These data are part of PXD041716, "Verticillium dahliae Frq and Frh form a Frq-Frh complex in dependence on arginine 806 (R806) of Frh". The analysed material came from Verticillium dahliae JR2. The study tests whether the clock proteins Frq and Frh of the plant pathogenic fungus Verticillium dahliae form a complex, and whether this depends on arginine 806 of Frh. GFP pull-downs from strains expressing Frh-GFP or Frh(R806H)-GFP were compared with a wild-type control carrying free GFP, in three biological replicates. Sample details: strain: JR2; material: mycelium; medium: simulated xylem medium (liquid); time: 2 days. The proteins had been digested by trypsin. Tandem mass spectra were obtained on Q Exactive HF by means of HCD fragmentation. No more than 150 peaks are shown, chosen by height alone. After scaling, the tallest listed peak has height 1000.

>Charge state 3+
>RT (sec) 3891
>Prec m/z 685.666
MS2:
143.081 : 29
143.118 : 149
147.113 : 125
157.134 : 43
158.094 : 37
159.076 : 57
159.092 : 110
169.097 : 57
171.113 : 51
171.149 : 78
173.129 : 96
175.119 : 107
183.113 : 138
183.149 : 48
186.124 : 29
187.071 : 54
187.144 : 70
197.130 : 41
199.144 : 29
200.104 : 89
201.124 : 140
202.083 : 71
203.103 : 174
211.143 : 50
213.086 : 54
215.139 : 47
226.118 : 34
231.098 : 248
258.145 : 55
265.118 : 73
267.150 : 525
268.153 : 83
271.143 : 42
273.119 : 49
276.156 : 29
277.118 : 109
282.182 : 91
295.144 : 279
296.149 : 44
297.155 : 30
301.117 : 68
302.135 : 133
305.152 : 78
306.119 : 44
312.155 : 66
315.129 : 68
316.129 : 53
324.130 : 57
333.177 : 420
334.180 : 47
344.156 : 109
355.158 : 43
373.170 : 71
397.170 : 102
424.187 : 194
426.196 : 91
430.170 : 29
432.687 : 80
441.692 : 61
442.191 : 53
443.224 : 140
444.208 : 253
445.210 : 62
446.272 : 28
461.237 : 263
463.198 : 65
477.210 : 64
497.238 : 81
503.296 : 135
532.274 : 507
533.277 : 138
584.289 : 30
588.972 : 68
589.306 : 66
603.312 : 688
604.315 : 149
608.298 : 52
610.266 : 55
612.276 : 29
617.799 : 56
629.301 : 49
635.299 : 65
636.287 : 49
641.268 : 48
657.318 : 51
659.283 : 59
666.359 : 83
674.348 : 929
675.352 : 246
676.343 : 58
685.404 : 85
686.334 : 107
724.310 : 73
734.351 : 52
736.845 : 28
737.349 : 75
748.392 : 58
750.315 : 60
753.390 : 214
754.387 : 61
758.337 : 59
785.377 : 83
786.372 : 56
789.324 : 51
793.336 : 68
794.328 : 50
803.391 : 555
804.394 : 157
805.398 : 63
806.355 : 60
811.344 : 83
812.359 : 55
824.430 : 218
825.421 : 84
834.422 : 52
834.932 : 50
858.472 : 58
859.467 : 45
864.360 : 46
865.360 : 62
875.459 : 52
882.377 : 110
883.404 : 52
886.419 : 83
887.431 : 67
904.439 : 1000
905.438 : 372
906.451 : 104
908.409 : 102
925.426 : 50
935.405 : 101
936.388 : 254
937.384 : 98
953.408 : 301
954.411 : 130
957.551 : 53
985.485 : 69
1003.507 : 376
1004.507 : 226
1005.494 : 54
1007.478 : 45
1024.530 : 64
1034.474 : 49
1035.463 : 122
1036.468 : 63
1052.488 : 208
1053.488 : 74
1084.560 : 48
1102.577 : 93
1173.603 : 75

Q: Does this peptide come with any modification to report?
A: No modification to report.

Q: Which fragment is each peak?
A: 147.113: y1 +K, 276.156: y2 +E, 333.177: y3 +G, 461.237: y4 +Q, 532.274: y5 +A, 603.312: y6 +A, 674.348: y7 +A, 803.391: y8 +E, 904.439: y9 +T, 1003.507: y10 +V, 1102.577: y11 +V, 1173.603: y12 +A, 295.144: b2 +FF, 424.187: b3 +E, 610.266: b4 +W, 724.310: b5 +N, 811.344: b6 +S, 882.377: b7 +A, 953.408: b8 +A, 1052.488: b9 +V, 258.145: y2-H2O, 443.224: y4-H2O, 444.208: y4-NH3, 657.318: y7-NH3, 785.377: y8-H2O, 1084.560: y11-H2O, 793.336: b6-H2O, 865.360: b7-NH3, 935.405: b8-H2O, 936.388: b8-NH3, 1034.474: b9-H2O, 1035.463: b9-NH3, 267.150: a2, 925.426: a8, 143.081: int. AA, 143.118: int. AV-CO, 159.076: int. SA, 171.113: int. AV, 171.149: int. VV-CO, 173.129: int. VT-CO, 183.113: int. VT-H2O, 187.071: int. GE, 199.144: int. VV, 200.104: int. AQ, 201.124: int. VT, 202.083: int. NS, 203.103: int. TE-CO, 213.086: int. TE-H2O, 231.098: int. TE, 271.143: int. AAQ, 273.119: int. NSA, 277.118: int. FE, 302.135: int. TEA, 315.129: int. QGE, 316.129: int. EW, 344.156: int. NSAA, 373.170: int. TEAA, 430.170: int. EWN, 463.198: int. FEW, 159.092: imm(W), 268.153: a2 isotope, 296.149: b2 isotope, 334.180: y3 isotope, 445.210: y4-NH3 isotope, 533.277: y5 isotope, 604.315: y6 isotope, 675.352: y7 isotope, 804.394: y8 isotope, 805.398: y8 2nd isotope, 905.438: y9 isotope, 937.384: b8-NH3 isotope, 954.411: b8 isotope, 1004.507: y10 isotope, 1036.468: b9-NH3 isotope, 1053.488: b9 isotope

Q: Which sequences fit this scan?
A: {"FFEWNSAAVVTEAAAQGEK": "firm, 99%"}

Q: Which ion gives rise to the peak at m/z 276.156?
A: m/z 276.156, ion y2, the last 2 residues (EK), charge 1+.

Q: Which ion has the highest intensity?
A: Assignment for m/z 904.439: y9, i.e. the last 9 residues (TEAAAQGEK), charge 1+.